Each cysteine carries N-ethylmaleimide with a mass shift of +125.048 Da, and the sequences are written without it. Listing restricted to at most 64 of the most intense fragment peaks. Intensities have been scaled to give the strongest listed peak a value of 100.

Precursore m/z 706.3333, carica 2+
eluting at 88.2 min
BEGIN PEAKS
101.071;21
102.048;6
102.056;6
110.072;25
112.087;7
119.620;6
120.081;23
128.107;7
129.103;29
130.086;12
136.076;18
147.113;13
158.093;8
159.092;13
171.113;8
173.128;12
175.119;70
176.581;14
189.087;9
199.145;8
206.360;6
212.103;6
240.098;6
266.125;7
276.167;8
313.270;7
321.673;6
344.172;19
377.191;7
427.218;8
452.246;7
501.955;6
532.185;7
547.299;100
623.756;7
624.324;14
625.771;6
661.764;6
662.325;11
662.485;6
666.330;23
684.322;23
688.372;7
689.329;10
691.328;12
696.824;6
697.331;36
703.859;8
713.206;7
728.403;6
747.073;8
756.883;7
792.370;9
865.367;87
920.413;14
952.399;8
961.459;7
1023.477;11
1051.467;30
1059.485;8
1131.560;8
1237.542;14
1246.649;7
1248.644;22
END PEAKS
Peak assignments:
ion	m/z
E immonium	102.056
R-NH3 immonium	112.087
F immonium	120.081
y1-NH3	158.093
W immonium	159.092
y1	175.119
b2	189.087
y2-NH3	344.172
y4	547.299
y5	662.325
parent-H2O++	697.331
b7	865.367
y7	920.413
b8	952.399
a9	1023.477
b9	1051.467
y8-NH3	1059.485
b10	1237.542
Putative peptide: STFREEDSVWR
Conf.: 99%
PTMs: none
Calculated mass: 1410.6528 Da
Error: -0.5 ppm
Explained intensity: 50%
Bonds covered: 7 of 10
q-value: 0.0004

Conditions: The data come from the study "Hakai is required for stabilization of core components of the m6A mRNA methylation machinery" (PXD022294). The sample was obtained from Drosophila melanogaster. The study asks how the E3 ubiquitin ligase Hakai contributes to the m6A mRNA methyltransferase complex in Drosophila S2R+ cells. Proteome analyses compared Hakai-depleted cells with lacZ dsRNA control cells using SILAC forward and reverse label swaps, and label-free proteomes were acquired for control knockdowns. Sample details: strain: S2R+; material: cells; genotype: control knockdown (lacZ dsRNA). Proteins were digested with trypsin. Peptides were fragmented with HCD and the spectra were recorded on Q Exactive Plus.